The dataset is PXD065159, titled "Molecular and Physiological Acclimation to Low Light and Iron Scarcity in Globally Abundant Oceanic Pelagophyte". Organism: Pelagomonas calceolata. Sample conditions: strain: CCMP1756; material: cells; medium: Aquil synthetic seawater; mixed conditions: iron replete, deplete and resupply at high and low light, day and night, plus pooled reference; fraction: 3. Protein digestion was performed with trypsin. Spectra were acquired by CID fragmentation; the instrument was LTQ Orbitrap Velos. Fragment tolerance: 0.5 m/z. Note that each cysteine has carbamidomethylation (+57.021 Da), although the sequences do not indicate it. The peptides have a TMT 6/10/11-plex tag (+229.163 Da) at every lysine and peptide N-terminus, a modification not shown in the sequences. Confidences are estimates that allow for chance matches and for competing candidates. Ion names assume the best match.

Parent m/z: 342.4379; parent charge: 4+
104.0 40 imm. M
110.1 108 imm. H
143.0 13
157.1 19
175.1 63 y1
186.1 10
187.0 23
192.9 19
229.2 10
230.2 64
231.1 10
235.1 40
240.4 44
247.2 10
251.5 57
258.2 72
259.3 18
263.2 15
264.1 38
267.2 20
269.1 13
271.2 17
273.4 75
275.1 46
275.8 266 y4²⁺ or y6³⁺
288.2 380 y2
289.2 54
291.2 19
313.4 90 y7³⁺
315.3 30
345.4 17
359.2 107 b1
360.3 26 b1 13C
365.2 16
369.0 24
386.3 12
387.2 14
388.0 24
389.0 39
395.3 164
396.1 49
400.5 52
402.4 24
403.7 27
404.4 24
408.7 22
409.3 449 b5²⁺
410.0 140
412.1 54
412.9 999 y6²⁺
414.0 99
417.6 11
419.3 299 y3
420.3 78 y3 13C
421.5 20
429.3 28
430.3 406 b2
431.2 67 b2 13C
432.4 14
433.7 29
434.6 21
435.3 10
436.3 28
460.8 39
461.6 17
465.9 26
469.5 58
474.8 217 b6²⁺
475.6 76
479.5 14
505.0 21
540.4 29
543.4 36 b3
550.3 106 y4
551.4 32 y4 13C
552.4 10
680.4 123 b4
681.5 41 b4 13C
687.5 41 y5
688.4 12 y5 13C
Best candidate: EAIHHMMIR, 99%
Modifications: only the fixed ones
Formula: C56[13C]4H100N17[15N]O14S2
Error: +0.9 ppm
Share of listed intensity explained: 67%
Cleavages seen: 8 of 8
Neutral mass: 1365.722 Da
Residues the ladder does not order: none